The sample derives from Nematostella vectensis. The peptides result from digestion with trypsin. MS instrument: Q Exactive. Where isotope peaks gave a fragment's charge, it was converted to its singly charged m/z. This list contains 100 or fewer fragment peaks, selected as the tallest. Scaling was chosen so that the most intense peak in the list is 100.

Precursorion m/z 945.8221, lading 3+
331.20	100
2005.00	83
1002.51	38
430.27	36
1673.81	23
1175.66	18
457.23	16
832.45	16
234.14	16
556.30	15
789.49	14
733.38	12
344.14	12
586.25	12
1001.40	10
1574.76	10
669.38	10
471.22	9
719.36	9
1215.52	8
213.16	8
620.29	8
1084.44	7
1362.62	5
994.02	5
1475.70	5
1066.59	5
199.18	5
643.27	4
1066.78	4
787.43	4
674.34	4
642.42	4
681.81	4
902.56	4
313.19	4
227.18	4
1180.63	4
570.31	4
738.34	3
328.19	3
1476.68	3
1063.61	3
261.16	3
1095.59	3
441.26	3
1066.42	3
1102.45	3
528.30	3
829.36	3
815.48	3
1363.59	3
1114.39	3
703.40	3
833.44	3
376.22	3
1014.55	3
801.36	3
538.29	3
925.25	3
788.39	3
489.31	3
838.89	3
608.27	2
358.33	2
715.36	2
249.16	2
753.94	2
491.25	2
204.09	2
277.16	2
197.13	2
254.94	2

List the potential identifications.
1. LVEDVLYPPFEDGWGDTLFLVVPSK [almost certain, 99%]

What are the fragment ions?
331.20 [y3], 1002.51 [y18^2], 430.27 [y4], 1175.66 [y11], 457.23 [b4], 234.14 [y2], 556.30 [b5], 789.49 [y7], 344.14 [internal VED], 586.25 [internal PPFED], 669.38 [b6], 471.22 [internal PPFE], 213.16 [b2], 643.27 [internal PPFEDG], 642.42 [y6], 313.19 [y3-H2O], 328.19 [internal DVL], 261.16 [internal LF], 528.30 [a5], 376.22 [internal VLY], 538.29 [b5-H2O], 249.16 [internal LY-CO], 491.25 [internal DVLY], 277.16 [internal LY], 197.13 [internal VP]

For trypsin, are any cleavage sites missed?
Count: 0.